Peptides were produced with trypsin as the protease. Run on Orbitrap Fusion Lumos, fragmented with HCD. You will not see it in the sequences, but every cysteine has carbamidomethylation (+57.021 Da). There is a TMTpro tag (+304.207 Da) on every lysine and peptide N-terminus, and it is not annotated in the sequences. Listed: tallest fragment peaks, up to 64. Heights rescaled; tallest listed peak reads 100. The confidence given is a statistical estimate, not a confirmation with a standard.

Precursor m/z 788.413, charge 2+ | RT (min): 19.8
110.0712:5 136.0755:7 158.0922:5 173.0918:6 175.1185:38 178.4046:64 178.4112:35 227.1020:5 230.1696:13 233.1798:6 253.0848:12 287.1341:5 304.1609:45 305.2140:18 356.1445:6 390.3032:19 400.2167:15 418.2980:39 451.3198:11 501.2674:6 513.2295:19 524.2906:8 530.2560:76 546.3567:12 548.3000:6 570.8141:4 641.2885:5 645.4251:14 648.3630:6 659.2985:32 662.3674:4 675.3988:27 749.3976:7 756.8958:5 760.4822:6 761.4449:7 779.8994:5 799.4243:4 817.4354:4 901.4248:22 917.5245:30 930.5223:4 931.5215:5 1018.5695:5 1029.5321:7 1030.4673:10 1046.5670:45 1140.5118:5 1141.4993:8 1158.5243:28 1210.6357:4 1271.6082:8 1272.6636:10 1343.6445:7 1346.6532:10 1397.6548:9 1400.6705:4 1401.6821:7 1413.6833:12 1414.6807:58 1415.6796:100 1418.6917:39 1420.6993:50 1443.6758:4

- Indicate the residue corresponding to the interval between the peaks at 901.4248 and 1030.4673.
  The residue matching the gap of 129.0425 is glutamate (E), residue mass 129.0426.

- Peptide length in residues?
  The peptide has 10 residues.

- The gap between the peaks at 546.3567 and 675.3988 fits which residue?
  The separation is 129.0421, consistent with glutamate (E) at residue mass 129.0426.

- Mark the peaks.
  175.1185 (y1+ +R); 304.1609 (y2+ +E); 530.2560 (y4+ +PE); 659.2985 (y5+ +E); 901.4248 (y7+ +LE); 1030.4673 (y8+ +E); 1158.5243 (y9+ +Q); 418.2980 (b1+ +I); 546.3567 (b2+ +Q); 675.3988 (b3+ +E); 917.5245 (b5+ +LE); 1046.5670 (b6+ +E); 1272.6636 (b8+ +PE); 158.0922 (y1-NH3+); 287.1341 (y2-NH3+); 513.2295 (y4-NH3+); 641.2885 (y5-H2O+); 1140.5118 (y9-H2O+); 1141.4993 (y9-NH3+); 1029.5321 (b6-NH3+); 390.3032 (a1+); 1018.5695 (a6+); 779.8994 (precursor-NH3++); 227.1020 (int EP); 356.1445 (int EEP); 305.2140 (cleaved tag)

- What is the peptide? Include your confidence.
  IQELEEPEER - 99%